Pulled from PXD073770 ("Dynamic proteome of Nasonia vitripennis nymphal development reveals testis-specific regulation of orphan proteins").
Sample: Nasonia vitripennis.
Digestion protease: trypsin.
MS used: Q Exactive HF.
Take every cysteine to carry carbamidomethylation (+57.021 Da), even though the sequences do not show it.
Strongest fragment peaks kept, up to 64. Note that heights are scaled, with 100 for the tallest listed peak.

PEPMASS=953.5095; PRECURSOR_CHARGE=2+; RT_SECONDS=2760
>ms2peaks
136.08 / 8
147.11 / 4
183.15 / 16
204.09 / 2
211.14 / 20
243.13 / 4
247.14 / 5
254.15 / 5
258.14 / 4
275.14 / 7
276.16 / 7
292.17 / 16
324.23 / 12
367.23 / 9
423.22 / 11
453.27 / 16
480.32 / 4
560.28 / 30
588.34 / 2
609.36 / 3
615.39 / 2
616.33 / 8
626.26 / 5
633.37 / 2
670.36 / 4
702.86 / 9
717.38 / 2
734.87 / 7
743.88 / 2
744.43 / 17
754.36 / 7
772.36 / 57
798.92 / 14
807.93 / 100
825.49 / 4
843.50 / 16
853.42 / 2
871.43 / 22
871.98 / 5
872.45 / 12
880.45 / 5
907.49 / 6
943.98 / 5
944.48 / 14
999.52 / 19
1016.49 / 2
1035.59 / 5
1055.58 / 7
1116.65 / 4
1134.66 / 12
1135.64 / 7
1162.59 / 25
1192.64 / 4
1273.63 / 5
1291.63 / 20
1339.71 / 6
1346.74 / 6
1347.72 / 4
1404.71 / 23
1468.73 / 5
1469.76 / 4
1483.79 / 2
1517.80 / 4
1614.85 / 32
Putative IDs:
* YKPILEYKVPDHFEK, probability 0.99
Mods: none
Monoisotopic mass: 1905.0036 Da
Backbone bonds with an ion: 13 of 14
Protein: Apolipophorins (100120378, A0A7M7G5E8)
Location: 1092-1106
Observed mass: 1905.004 Da
Residues whose order the peaks leave open: P10-D11
Labelled peaks: imm Y = 136.08, y1 = 147.11, internal PI-CO = 183.15, internal PI = 211.14, internal LE = 243.13, y2-H2O = 258.14, b2-NH3 = 275.14, y2 = 276.16, b2 = 292.17, internal PIL = 324.23, y3 = 423.22, internal PILE = 453.27, y4 = 560.28, b5 = 615.39, internal PILEY = 616.33, internal PDHFE = 626.26, y11^2+ = 702.86, b6 = 744.43, y6-H2O = 754.36, y6 = 772.36, y13-H2O^2+ = 798.92, y13^2+ = 807.93, y7-H2O = 853.42, y7 = 871.43, y14^2+ = 871.98, b14^2+ = 880.45, b7 = 907.49, y8 = 999.52, b8 = 1035.59, b9-H2O = 1116.65, b9 = 1134.66, y9 = 1162.59, y10-H2O = 1273.63, y10 = 1291.63, b11 = 1346.74, y11 = 1404.71, b12 = 1483.79, y12 = 1517.80, y13 = 1614.85